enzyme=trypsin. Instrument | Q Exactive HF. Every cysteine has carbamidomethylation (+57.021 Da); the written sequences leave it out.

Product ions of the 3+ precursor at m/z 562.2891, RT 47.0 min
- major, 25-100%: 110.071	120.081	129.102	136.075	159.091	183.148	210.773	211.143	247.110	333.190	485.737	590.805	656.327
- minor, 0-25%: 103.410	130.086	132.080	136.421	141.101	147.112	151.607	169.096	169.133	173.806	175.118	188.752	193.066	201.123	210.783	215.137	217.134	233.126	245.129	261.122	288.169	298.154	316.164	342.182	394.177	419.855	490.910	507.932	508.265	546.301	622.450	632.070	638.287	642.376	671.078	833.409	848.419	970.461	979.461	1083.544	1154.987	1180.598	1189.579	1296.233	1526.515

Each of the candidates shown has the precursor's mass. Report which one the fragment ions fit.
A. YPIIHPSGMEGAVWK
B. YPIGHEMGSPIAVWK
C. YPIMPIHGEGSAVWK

Option C.

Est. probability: 0.99
Fragment ions: 136.075 imm. Y; 159.091 imm. W; 183.148 internal PI-CO; 211.143 internal PI; 110.071 imm. H; 590.805 y11^2; 129.102 y1-H2O; 656.327 y12^2; 333.190 y2; 485.737 y9^2; 833.409 y8; 147.112 y1; 970.461 y9; 316.164 y2-NH3; 130.086 y1-NH3; 508.265 y14^3 isotope; 261.122 b2; 1180.598 y11; 507.932 y14^3; 342.182 internal PIM; 217.134 internal IM-CO; 1083.544 y10; 245.129 internal IM; 233.126 a2